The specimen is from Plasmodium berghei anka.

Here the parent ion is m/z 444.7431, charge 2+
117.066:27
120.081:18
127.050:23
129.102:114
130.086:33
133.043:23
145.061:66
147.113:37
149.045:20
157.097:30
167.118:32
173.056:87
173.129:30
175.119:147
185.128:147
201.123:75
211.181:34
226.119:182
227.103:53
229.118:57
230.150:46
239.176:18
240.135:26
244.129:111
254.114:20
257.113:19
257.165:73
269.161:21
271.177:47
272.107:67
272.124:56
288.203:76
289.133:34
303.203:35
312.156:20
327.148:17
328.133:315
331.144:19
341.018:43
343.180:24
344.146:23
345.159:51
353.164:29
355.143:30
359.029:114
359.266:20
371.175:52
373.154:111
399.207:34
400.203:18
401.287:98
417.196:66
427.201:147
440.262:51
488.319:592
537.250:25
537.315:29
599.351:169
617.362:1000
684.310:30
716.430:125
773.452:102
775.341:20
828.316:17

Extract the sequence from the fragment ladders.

Precursor record: m/z 444.7431 | charge 2+ | neutral mass 887.472 Da.

From a start of water plus a proton (19.018), the y ions read from the C-terminal end:
y1 175.119: +156.101 = R
y2 288.203: +113.084 = L/I
y3 401.287: +113.084 = L/I
y4 488.319: +87.032 = S
y5 617.362: +129.043 = E
y6 716.430: +99.068 = V
y7 773.452: +57.022 = G
The whole peptide (MH+) lies 115.03 above the last y ion, matching a mass that would fit D

b series | from N-terminus | start H+ (1.007):
b2 173.056: +172.049 = maybe D + G; order not shown
b3 272.124: +99.068 = V

Combined: [gap 115.03]GVESLLR. These steps give only the mass of each gap. L = Leu or Ile.

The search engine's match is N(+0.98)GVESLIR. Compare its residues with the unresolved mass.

The gap of 115.03 is N(+0.98), calculated 115.027.
Total: 887.471 Da calculated, 887.472 Da from the precursor.

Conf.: 99%
Fragment matches: y1 = 175.119, y2 = 288.203, y3 = 401.287, y4 = 488.319, y5 = 617.362, y6 = 716.430, y7 = 773.452, b2 = 173.056, b3 = 272.124, y2-NH3 = 271.177, y5-H2O = 599.351, b3-H2O = 254.114, a2 = 145.061, a3 = 244.129, int GV-CO = 129.102, int GV = 157.097, int SL-CO = 173.129, int SL = 201.123, int VE = 229.118